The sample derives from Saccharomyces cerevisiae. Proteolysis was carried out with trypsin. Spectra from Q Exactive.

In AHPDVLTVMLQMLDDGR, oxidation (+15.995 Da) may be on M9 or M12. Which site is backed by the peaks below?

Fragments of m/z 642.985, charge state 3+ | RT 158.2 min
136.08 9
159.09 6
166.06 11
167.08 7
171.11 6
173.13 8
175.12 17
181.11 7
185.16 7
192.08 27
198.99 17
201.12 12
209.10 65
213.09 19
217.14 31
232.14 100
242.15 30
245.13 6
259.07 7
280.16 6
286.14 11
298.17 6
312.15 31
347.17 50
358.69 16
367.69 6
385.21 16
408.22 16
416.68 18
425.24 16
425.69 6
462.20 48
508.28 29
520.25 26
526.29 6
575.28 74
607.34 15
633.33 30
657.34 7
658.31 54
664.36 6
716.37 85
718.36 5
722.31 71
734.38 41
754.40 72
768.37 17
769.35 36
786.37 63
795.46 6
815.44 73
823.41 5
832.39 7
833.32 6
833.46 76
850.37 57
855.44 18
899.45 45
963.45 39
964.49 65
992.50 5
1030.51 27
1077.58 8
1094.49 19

The site is M12, and the peptide is written AHPDVLTVMLQM(ox)LDDGR. Localization to M12 is in line with y6 at 722.31, y7 at 850.37 and b9 at 964.49; localization to M9 is not.

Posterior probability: 0.99
Assignments: 232.14: y2; 716.37: b7-H2O; 575.28: y5; 815.44: b8-H2O; 722.31: y6; 964.49: b9; 209.10: b2; 786.37: y7-CH4SO; 850.37: y7; 658.31: y6-CH4SO; 347.17: y3; 462.20: y4; 899.45: y8-CH4SO; 734.38: b7; 963.45: y8; 217.14: int(ML-CO); 312.15: int(PDV); 242.15: int(LQ); 633.33: b6; 520.25: b5; 1094.49: y9; 213.09: int(PD); 416.68: y7-H2O++; 175.12: y1; 358.69: b7-H2O++; 408.22: b8-H2O++; 425.24: int(PDVL); 201.12: int(TV); 173.13: int(TV-CO); 1077.58: b10; 181.11: a2; 245.13: int(ML); 367.69: b7++; 425.69: y7++; 526.29: int(PDVLT)